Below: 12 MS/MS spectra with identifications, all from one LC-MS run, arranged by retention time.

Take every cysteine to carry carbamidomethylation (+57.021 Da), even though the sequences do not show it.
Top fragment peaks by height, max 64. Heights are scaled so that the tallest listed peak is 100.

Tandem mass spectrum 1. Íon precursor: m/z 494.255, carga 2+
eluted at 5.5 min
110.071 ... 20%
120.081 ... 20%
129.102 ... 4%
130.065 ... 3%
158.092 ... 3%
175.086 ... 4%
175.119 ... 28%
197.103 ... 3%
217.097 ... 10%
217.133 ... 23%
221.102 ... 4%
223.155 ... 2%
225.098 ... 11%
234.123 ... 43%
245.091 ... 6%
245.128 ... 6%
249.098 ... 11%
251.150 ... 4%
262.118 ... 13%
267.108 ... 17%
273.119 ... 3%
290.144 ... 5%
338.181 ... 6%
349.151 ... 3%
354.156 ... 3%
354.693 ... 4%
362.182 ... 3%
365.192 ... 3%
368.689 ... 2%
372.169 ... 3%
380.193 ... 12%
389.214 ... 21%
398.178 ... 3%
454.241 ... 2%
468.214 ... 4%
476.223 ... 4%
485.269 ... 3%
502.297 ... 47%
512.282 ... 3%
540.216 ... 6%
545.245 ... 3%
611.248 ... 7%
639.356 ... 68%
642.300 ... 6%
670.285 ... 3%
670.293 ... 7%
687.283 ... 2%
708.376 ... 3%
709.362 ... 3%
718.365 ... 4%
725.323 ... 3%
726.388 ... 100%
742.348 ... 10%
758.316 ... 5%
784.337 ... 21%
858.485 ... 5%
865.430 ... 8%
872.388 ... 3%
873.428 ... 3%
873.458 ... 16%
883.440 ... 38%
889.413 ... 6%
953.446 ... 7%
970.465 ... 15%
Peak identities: immonium H (110.071) | immonium F (120.081) | y1-NH3 (158.092) | y1 (175.119) | int(SH-CO) (197.103) | int(HL-CO) (223.155) | int(SH) (225.098) | a2 (234.123) | b2-NH3 (245.091) | int(HL) (251.150) | b2 (262.118) | y2-NH3 (273.119) | y2 (290.144) | int(SHL) (338.181) | b3 (349.151) | int(FSH-H2O) (354.156) | y6-H2O 2+ (354.693) | int(FSH) (372.169) | y3 (389.214) | y4-NH3 (485.269) | y4 (502.297) | y5 (639.356) | y6-H2O (708.376) | y6-NH3 (709.362) | y6 (726.388) | y7 (873.458)
Top candidate: NFSHLVDR
Certainty: 0.99
Mods: none

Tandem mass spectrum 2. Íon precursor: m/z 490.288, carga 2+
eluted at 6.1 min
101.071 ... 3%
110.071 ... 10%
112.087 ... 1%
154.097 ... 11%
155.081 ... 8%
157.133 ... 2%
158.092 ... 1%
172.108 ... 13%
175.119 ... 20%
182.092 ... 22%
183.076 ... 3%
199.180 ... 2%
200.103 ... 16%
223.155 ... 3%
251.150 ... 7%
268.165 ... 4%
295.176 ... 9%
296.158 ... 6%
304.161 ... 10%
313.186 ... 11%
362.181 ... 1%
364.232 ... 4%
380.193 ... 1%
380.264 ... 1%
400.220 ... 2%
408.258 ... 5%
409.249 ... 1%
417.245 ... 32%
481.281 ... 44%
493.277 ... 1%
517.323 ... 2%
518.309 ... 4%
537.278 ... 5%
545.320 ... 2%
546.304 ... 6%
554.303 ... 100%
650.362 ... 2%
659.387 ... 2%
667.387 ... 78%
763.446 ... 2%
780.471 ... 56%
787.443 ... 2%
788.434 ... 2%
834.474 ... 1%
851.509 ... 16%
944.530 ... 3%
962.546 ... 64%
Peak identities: a1 (101.071) | immonium H (110.071) | immonium R-NH3 (112.087) | y1-NH3 (158.092) | a2 (172.108) | y1 (175.119) | b2-H2O (182.092) | b2-NH3 (183.076) | b2 (200.103) | int(LH-CO) (223.155) | int(LH) (251.150) | b3-H2O (295.176) | b3-NH3 (296.158) | y2 (304.161) | b3 (313.186) | int(HLE-H2O) (362.181) | int(ILH) (364.232) | int(HLE) (380.193) | y3-NH3 (400.220) | b4-H2O (408.258) | b4-NH3 (409.249) | y3 (417.245) | precursor-H2O 2+ (481.281) | int(LHLE) (493.277) | y4-NH3 (537.278) | b5-H2O (545.320) | b5-NH3 (546.304) | y4 (554.303) | y5-NH3 (650.362) | b6-NH3 (659.387) | y5 (667.387) | y6-NH3 (763.446) | y6 (780.471) | b7-H2O (787.443) | b7-NH3 (788.434) | y7-NH3 (834.474) | y7 (851.509)
Top candidate: QAILHLER
Certainty: 0.99
Mods: none

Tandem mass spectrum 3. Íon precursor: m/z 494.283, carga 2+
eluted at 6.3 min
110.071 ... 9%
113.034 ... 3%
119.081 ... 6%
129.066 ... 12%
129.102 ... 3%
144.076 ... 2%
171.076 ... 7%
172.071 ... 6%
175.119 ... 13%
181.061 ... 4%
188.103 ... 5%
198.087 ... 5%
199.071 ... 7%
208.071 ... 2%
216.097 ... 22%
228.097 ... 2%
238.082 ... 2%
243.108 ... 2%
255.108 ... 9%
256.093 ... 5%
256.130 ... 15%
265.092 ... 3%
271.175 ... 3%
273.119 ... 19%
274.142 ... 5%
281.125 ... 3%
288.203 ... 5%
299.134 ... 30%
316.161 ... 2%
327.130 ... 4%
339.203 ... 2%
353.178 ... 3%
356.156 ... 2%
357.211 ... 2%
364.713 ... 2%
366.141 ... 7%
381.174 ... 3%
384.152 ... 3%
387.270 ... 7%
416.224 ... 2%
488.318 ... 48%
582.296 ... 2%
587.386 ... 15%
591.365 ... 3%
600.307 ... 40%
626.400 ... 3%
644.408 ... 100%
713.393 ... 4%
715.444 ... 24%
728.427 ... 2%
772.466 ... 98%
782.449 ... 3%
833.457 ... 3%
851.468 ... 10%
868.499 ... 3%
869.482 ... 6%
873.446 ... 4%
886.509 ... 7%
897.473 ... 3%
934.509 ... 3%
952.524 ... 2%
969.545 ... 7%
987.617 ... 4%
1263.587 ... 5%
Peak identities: int(GA) (129.066) | int(NG-CO) (144.076) | int(NG) (172.071) | y1 (175.119) | a2 (188.103) | b2-H2O (198.087) | b2-NH3 (199.071) | b2 (216.097) | int(NGA) (243.108) | b3-H2O (255.108) | b3-NH3 (256.093) | y2-NH3 (271.175) | b3 (273.119) | y2 (288.203) | b4-NH3 (327.130) | int(GVTV) (357.211) | b5-NH3 (384.152) | y3 (387.270) | y4 (488.318) | y5 (587.386) | y6-H2O (626.400) | y6 (644.408) | y7 (715.444) | y8 (772.466) | y9-H2O (868.499) | y9-NH3 (869.482) | y9 (886.509)
Top candidate: TNGAGVTVLR
Certainty: 0.99
Mods: none

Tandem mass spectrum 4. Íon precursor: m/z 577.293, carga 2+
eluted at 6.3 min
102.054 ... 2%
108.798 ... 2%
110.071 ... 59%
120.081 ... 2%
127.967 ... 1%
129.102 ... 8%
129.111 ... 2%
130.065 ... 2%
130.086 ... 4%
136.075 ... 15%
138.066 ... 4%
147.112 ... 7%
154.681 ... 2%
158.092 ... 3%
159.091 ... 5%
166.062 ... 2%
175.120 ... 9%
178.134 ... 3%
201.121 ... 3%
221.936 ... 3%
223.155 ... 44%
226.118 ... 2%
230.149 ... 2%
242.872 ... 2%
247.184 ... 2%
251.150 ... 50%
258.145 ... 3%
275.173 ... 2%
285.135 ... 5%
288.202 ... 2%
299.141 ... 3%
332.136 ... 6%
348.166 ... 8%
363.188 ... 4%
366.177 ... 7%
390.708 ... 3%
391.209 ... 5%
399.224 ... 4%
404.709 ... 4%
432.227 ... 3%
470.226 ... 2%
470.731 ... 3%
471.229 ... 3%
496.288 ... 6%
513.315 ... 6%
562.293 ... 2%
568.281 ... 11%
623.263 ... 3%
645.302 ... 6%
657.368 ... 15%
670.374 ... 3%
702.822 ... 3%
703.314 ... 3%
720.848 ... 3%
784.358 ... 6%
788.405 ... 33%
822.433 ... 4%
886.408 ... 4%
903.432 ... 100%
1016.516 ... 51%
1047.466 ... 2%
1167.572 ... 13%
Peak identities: immonium H (110.071) | y1-NH3 (158.092) | y1 (175.120) | a2 (223.155) | int(PQ) (226.118) | b2 (251.150) | y2 (288.202) | b3-H2O (348.166) | b3 (366.177) | y4-NH3 (496.288) | y4 (513.315) | precursor-H2O 2+ (568.281) | b6-H2O (623.263) | y6 (657.368) | y7 (788.405) | y8-NH3 (886.408) | y8 (903.432) | y9 (1016.516)
Top candidate: HLDMGSPQLR
Certainty: 0.99
Mods: none

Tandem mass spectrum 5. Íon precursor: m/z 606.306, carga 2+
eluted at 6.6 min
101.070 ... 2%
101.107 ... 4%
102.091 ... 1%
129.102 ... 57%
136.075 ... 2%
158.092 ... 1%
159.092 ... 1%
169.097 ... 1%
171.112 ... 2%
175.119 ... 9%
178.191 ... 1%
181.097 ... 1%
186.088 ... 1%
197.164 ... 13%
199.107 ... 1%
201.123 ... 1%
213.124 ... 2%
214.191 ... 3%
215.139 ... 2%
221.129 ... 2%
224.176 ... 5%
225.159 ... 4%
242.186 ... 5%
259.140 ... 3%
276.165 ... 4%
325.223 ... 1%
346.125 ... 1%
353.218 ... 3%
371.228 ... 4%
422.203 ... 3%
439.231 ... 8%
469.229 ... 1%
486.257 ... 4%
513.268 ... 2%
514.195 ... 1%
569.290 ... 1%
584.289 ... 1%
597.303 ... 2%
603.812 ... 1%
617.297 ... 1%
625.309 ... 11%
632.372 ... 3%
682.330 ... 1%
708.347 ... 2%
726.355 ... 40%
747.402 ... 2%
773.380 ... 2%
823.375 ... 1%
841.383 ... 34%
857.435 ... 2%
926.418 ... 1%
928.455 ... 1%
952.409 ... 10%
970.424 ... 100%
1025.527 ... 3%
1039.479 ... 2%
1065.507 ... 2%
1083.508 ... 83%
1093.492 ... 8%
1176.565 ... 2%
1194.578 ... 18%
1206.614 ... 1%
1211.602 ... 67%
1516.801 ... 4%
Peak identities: a1 (101.107) | immonium Y (136.075) | y1-NH3 (158.092) | immonium W (159.092) | y1 (175.119) | a2 (214.191) | b2-H2O (224.176) | b2-NH3 (225.159) | b2 (242.186) | y2-NH3 (259.140) | y2 (276.165) | int(EDT) (346.125) | b3-H2O (353.218) | b3 (371.228) | y3-NH3 (422.203) | y3 (439.231) | b4-NH3 (469.229) | b4 (486.257) | b5-H2O (569.290) | precursor-H2O 2+ (597.303) | y4 (625.309) | y5-H2O (708.347) | y5 (726.355) | b6 (773.380) | y6-H2O (823.375) | y6 (841.383) | y7-H2O (952.409) | y7 (970.424) | y8-H2O (1065.507) | y8 (1083.508) | precursor (1211.602)
Top candidate: KLEDTWYTR
Certainty: 0.99
Mods: none

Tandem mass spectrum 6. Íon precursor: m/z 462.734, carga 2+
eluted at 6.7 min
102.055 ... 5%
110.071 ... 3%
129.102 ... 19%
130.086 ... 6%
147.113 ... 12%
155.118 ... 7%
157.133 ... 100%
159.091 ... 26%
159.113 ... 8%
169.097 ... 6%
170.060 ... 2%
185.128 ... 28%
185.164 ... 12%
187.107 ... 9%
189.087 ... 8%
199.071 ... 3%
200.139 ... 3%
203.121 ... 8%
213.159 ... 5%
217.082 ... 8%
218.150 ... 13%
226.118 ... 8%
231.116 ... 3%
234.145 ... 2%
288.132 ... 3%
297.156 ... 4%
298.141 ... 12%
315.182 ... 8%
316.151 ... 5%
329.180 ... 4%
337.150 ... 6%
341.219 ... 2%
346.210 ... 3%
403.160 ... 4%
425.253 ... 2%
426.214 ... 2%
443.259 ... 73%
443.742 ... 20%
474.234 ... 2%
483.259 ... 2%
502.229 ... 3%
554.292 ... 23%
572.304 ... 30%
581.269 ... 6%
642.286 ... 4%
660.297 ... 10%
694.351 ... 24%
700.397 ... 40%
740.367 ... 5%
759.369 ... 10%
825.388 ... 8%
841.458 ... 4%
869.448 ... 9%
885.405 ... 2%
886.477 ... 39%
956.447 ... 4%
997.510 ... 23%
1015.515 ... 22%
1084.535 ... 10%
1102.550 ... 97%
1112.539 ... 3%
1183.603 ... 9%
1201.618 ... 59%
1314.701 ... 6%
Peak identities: immonium E (102.055) | a2 (203.121) | b2 (231.116) | y4 (581.269) | y5 (694.351) | y6 (825.388)
Top candidate: VMLENYR
Certainty: 0.85
Mods: none

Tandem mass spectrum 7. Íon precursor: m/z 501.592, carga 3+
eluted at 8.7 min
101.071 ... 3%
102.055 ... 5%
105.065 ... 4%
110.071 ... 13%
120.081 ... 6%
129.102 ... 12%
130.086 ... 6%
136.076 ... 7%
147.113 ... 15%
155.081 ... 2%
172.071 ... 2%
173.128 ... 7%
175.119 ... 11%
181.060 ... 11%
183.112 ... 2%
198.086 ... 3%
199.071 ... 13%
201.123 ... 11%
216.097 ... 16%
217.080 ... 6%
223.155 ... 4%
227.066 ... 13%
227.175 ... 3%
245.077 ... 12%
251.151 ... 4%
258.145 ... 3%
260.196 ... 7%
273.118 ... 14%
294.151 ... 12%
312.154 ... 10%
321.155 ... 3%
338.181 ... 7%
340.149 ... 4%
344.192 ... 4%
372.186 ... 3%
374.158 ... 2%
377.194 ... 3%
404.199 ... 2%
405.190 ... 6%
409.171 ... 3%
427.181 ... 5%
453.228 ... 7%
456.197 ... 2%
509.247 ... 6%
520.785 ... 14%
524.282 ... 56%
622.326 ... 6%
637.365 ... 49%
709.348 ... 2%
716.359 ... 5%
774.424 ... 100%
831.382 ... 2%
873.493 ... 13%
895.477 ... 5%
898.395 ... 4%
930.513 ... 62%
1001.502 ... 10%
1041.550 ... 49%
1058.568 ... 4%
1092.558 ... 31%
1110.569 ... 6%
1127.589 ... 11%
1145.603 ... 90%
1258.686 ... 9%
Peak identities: immonium Q (101.071) | a1 (102.055) | immonium H (110.071) | immonium Y (136.076) | int(IS-CO) (173.128) | y1 (175.119) | int(IS-H2O) (183.112) | int(SQ-H2O) (198.086) | int(IS) (201.123) | int(SQ) (216.097) | a2 (217.080) | int(HI-CO) (223.155) | b2-H2O (227.066) | b2 (245.077) | int(HI) (251.151) | int(SQG) (273.118) | y2-NH3 (321.155) | y2 (338.181) | b3-H2O (340.149) | int(SQGV) (372.186) | b4-H2O (427.181) | y9-H2O 2+ (520.785) | y4 (524.282) | y5 (637.365) | y6 (774.424) | y7 (873.493) | y8 (930.513) | y9-NH3 (1041.550) | y9 (1058.568) | y10-H2O (1127.589) | y10 (1145.603) | y11 (1258.686)
Top candidate: EDISQGVHISVYR
Certainty: 0.99
Mods: none

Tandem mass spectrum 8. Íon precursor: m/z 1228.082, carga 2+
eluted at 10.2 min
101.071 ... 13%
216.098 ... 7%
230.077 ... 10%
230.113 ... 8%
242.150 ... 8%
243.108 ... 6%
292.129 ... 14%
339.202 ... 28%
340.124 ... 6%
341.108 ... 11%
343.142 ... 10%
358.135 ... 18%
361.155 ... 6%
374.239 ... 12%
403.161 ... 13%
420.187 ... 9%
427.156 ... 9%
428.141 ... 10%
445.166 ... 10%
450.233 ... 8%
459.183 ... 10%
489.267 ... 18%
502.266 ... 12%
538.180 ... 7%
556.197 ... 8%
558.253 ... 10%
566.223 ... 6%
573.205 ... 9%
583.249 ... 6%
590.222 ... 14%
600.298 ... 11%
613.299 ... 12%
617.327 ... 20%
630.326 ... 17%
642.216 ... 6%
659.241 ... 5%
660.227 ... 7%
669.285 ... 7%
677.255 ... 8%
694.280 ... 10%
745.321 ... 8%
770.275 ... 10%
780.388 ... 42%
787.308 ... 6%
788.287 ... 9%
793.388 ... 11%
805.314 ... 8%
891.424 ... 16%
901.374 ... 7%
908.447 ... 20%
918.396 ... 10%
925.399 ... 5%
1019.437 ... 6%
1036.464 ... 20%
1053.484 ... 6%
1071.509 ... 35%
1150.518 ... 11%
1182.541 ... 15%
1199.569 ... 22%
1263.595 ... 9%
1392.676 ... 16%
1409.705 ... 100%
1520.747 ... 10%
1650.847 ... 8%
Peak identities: immonium Q (101.071) | int(SQ) (216.098) | int(ND) (230.077) | int(TQ) (230.113) | int(QL) (242.150) | int(QN) (243.108) | int(QY) (292.129) | int(LQP) (339.202) | b3-H2O (343.142) | int(QND) (358.135) | b3 (361.155) | y3 (374.239) | int(QYQ) (420.187) | int(QNDS) (445.166) | int(TQND) (459.183) | y4 (489.267) | int(PIQY) (502.266) | int(QYQY) (583.249) | b5 (590.222) | y5-NH3 (600.298) | y5 (617.327) | int(PIQYQ) (630.326) | b6-H2O (659.241) | b6-NH3 (660.227) | b6 (677.255) | y6 (780.388) | b7-H2O (787.308) | b7-NH3 (788.287) | int(PIQYQY) (793.388) | b7 (805.314) | y7-NH3 (891.424) | b8-NH3 (901.374) | y7 (908.447) | b8 (918.396) | y8 (1071.509) | y9-NH3 (1182.541) | y9 (1199.569) | y11-NH3 (1392.676) | y11 (1409.705) | y12-NH3 (1520.747) | y13 (1650.847)
Top candidate: MTQNDSQLQPIQYQYQDNIK
Certainty: 0.99
Mods: none

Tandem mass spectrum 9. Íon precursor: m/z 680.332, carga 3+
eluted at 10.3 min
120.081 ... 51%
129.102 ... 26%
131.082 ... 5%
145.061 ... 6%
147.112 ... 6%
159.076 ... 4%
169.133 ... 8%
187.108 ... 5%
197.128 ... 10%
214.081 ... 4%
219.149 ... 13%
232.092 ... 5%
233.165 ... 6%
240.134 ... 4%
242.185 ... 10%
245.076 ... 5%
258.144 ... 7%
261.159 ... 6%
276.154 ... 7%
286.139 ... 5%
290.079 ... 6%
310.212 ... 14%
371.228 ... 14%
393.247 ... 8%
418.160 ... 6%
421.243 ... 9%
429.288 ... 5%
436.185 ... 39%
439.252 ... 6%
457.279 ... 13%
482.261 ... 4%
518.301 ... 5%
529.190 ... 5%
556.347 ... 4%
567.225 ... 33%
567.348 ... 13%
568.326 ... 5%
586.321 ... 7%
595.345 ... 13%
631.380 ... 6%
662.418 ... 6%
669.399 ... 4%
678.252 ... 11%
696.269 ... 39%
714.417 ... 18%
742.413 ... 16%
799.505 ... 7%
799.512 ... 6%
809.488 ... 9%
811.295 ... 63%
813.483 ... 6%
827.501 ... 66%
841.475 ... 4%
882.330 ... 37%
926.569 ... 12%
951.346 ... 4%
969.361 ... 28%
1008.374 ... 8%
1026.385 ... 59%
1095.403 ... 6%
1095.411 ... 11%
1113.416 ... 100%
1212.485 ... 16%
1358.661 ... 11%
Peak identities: immonium F (120.081) | y1-H2O (129.102) | int(SA-CO) (131.082) | int(SG) (145.061) | y1 (147.112) | int(SA) (159.076) | int(PV-CO) (169.133) | int(VS) (187.108) | int(PV) (197.128) | int(SGS-H2O) (214.081) | int(SGS) (232.092) | int(LF-CO) (233.165) | b2 (242.185) | int(DE) (245.076) | y2-H2O (258.144) | int(LF) (261.159) | y2 (276.154) | int(CE) (290.079) | int(PVL) (310.212) | b3 (371.228) | y3 (436.185) | int(EPVL) (439.252) | int(PVLF) (457.279) | int(PVLFV) (556.347) | y4 (567.225) | b5 (567.348) | b6-H2O (662.418) | y5-H2O (678.252) | y5 (696.269) | a7 (799.505) | b7-H2O (809.488) | y6 (811.295) | b7 (827.501) | y7 (882.330) | b8 (926.569) | y8-H2O (951.346) | y8 (969.361) | y9-H2O (1008.374) | y9 (1026.385) | y10-H2O (1095.411) | y10 (1113.416) | y11 (1212.485)
Top candidate: LKEPVLFVSGSADEMCEK
Certainty: 0.98
Mods: only the fixed ones

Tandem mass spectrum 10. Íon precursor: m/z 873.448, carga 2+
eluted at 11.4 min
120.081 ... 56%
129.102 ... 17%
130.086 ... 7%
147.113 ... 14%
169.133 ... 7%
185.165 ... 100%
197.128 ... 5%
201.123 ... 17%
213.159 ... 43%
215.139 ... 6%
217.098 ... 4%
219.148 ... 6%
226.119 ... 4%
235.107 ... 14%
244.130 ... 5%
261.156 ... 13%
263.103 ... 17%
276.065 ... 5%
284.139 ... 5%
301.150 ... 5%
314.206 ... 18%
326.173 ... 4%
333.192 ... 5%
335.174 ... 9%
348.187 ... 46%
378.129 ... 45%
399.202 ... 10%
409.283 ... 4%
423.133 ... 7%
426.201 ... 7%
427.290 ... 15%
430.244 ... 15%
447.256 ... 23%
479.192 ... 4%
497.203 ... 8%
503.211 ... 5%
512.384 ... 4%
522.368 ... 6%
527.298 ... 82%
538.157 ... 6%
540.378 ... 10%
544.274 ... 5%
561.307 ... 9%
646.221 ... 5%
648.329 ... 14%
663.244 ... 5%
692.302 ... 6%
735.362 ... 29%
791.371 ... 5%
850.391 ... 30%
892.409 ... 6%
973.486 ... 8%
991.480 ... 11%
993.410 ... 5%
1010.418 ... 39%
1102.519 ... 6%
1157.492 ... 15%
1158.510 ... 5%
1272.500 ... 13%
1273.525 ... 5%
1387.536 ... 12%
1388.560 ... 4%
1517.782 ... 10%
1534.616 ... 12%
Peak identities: y1-H2O (129.102) | y1-NH3 (130.086) | y1 (147.113) | a2 (201.123) | b3 (326.173) | y2 (333.192) | y3 (430.244) | y4 (527.298) | b10-H2O (1102.519) | y13 (1517.782)
Top candidate: DLPVNDEHVTVPPWK
Certainty: 0.90
Mods: none

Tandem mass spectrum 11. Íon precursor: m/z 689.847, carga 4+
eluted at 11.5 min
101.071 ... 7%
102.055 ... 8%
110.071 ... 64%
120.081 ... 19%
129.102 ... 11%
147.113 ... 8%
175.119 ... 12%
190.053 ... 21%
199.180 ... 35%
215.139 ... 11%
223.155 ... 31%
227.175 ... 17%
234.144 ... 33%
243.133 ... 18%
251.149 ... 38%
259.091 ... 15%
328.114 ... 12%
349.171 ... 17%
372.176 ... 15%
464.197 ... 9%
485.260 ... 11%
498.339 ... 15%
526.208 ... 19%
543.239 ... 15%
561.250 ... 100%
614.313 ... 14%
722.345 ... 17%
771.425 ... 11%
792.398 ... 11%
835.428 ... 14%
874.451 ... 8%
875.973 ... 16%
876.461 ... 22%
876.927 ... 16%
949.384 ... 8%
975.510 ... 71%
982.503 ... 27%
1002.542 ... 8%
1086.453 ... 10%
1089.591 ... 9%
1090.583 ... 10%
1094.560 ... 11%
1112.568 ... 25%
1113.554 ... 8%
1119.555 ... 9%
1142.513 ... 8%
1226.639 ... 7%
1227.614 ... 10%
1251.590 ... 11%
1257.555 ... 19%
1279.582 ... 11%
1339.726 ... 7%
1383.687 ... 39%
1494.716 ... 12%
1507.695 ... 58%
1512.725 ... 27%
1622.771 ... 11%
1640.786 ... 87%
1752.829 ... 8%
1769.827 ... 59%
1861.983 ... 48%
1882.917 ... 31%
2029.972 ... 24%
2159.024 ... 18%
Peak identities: immonium Q (101.071) | immonium E (102.055) | immonium H (110.071) | immonium F (120.081) | y1 (175.119) | a2 (199.180) | int(TL) (215.139) | b2 (227.175) | int(LE) (243.133) | int(EE) (259.091) | int(LEE) (372.176) | b4 (485.260) | b7 (874.451) | y8 (975.510) | y9-H2O (1094.560) | y9 (1112.568) | b11-H2O (1226.639) | y12 (1383.687) | y13-H2O (1494.716) | y13 (1512.725) | y15-H2O (1622.771) | y15 (1640.786) | y16 (1769.827) | y17 (1882.917) | y18 (2029.972) | y19 (2159.024)
Top candidate: LLEEIEFLEGAEGVDHPSHTLQHR
Certainty: 0.99
Mods: none

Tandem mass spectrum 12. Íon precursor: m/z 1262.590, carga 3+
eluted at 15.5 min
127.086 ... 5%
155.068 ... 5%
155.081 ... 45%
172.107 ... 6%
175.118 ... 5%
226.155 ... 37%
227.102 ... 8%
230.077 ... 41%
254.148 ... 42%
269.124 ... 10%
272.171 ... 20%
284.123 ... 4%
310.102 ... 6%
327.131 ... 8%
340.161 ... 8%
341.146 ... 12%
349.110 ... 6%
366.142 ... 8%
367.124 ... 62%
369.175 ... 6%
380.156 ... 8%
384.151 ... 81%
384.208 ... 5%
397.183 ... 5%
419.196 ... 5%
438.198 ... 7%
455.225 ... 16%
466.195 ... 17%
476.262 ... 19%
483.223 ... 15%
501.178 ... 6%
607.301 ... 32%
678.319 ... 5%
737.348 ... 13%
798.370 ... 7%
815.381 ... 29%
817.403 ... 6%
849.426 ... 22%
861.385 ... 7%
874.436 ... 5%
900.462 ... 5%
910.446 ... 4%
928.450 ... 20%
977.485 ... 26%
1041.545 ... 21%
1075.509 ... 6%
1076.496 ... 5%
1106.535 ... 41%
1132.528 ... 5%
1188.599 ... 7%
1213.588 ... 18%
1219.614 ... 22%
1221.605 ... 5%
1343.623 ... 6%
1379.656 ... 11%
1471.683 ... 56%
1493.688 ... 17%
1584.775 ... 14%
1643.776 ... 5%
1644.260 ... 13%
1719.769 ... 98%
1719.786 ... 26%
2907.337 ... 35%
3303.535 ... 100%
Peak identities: int(PG-CO) (127.086) | int(PG) (155.081) | y1 (175.118) | int(PE) (227.102) | b2 (230.077) | int(PGV) (254.148) | int(NPG) (269.124) | y2 (272.171) | b3-NH3 (310.102) | b3 (327.131) | int(PGNA) (340.161) | int(PEN) (341.146) | b4-H2O (366.142) | b4-NH3 (367.124) | b4 (384.151) | int(PGNAG) (397.183) | a5 (455.225) | b5-NH3 (466.195) | y4 (476.262) | b5 (483.223) | int(PENC) (501.178) | y5 (607.301) | y7 (849.426) | b10-H2O (861.385) | y8 (977.485) | y9 (1106.535) | y10 (1219.614) | y11 (1379.656) | y12 (1493.688) | y30-NH3 2+ (1643.776) | y14 (1719.786) | y25 (2907.337) | y30 (3303.535)
Top candidate: DNPGVPGNAGPPSHIIGDEEIPENCLEQLEMGFPR
Certainty: 0.90
Mods: only the fixed ones

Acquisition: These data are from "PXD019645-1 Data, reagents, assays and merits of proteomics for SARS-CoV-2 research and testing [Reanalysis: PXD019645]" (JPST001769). Cell line proteomes, likely fractionated for deep coverage and in part stable isotope labelled; LC-MS/MS on Orbitrap Fusion Lumos; reprocessed with MaxQuant. The protein sample was treated with trypsin for digestion. Which instrument? Orbitrap Fusion Lumos.